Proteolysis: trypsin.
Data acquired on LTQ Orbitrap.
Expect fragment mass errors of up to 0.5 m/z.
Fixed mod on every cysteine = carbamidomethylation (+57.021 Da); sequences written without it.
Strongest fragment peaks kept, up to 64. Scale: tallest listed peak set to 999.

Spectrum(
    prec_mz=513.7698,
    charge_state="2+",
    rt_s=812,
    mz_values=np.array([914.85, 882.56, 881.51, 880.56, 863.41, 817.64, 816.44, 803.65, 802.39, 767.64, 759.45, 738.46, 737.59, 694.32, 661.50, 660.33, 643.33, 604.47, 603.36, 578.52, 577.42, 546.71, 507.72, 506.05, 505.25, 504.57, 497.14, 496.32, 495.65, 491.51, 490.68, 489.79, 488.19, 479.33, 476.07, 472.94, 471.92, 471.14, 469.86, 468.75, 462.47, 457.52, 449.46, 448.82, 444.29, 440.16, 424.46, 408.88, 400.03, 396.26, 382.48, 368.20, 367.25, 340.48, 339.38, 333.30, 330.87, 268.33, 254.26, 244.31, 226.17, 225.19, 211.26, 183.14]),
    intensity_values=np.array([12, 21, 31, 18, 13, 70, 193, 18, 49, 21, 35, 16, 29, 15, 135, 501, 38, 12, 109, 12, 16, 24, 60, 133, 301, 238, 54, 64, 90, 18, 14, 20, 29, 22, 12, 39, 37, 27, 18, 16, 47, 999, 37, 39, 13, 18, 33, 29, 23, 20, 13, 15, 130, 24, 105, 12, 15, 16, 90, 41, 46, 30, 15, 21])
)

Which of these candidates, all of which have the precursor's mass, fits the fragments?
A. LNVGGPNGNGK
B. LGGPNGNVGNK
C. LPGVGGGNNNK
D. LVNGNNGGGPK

Chosen: C (LPGVGGGNNNK).

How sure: 0.99
What each peak is:
- 603.36: y6
- 660.33: y7 +G
- 759.45: y8 +V
- 816.44: y9 +G
- 408.88: y9++
- 457.52: y10++ +P
- 367.25: b4
- 424.46: b5 +G
- 643.33: y7-NH3
- 183.14: a2
- 339.38: a4
- 396.26: a5
- 505.25: prec-H2O++
- 368.20: b4 iso1
- 604.47: y6 iso1
- 661.50: y7 iso1
- 817.64: y9 iso1